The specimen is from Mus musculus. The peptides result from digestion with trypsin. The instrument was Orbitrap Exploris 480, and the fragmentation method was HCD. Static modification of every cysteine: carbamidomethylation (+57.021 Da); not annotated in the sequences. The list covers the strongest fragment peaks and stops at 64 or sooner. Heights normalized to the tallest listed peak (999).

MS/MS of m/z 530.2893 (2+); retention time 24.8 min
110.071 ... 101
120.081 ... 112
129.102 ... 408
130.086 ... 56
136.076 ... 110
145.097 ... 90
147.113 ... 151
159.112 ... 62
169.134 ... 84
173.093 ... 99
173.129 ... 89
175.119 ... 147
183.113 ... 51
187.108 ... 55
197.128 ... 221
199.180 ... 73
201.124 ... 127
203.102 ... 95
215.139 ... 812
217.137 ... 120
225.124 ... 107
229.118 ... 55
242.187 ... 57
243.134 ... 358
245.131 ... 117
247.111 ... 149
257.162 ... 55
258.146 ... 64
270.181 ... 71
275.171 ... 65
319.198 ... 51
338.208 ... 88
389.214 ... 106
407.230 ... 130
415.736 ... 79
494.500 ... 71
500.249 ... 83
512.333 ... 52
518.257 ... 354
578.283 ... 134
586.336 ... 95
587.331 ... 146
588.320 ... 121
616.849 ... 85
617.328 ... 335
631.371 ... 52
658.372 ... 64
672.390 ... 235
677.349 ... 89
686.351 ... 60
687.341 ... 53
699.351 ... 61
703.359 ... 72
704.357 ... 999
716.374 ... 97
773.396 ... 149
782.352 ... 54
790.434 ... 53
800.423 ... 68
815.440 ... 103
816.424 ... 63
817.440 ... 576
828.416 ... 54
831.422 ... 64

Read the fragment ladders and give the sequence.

Precursor neutral mass is 1058.564 Da (m/z 530.2893, charge state 2+).

y ions in order from the C-terminus, measured from water plus a proton (19.018):
y1 147.113: +128.095 = K
y2 275.171: +128.058 = Q
y3 389.214: +114.043 = N
y4 518.257: +129.043 = E
y5 617.328: +99.071 = V
y6 704.357: +87.029 = S
y7 817.440: +113.083 = L/I
Taking the last y ion from MH+ leaves 242.13 = a gap that fits E + L/I, or K + N (order open)

Partial sequence: [242.13]LSVENQK. Leu and Ile weigh the same, so both are written L.

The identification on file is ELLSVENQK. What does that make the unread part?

The gap of 242.13 is EL, calculated 242.127.
Peptide mass: 1058.561 Da (calculated).

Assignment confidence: 0.99
Assigned peaks: 147.11 y1, 275.17 y2, 389.21 y3, 518.26 y4, 617.33 y5, 704.36 y6, 817.44 y7, 243.13 b2, 129.10 y1-H2O, 130.09 y1-NH3, 257.16 y2-H2O, 258.15 y2-NH3, 500.25 y4-H2O, 686.35 y6-H2O, 225.12 b2-H2O, 338.21 b3-H2O, 215.14 a2, 159.11 internal SV-CO, 173.13 internal LS-CO, 183.11 internal LS-H2O, 187.11 internal SV, 201.12 internal LS, 229.12 internal VE